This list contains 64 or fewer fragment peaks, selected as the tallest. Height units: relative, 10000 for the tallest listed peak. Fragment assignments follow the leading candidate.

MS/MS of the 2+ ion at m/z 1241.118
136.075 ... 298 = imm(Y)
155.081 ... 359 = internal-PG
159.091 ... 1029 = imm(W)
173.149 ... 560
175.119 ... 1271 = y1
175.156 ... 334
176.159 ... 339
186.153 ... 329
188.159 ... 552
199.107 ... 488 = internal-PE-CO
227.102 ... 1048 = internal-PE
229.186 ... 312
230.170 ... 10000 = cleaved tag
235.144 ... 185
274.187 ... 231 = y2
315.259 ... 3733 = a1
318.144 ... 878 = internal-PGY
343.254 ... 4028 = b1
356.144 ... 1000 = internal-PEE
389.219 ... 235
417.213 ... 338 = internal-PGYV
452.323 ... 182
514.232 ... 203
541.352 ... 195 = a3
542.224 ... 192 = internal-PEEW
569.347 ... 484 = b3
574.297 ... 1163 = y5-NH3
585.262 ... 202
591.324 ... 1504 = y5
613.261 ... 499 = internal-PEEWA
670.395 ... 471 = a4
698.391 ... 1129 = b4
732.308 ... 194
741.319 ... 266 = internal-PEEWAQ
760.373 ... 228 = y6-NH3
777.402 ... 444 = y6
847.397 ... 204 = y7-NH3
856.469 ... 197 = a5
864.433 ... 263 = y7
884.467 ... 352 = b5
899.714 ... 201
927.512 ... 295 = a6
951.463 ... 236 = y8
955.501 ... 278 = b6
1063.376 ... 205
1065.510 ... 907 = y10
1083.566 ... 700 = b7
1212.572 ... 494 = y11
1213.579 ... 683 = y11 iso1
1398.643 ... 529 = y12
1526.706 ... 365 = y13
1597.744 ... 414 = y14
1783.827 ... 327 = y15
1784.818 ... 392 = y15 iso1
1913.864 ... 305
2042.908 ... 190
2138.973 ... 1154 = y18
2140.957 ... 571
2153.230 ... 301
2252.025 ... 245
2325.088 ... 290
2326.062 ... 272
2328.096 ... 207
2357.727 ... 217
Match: [TMT6plex]-LPEEWAQWFGGSSWPGYVR (99%)
Calculated monoisotopic mass: 2480.2116 Da
Cleavages seen: 14 of 18
Protein match: Heat shock protein beta-1 (HSPB1, G1T3V2)
Species: Oryctolagus cuniculus
Precursor neutral mass: 2480.221 Da

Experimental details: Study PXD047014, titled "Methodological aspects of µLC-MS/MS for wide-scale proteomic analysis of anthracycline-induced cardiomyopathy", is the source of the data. The sample was obtained from Oryctolagus cuniculus. Experimental condition: strain: New Zealand White; material: left ventricular myocardium; tmt channels: daunorubicin-treated and saline control, 3 animals each. The proteins were cleaved with trypsin. Fragment spectra were generated by HCD and measured on Q Exactive.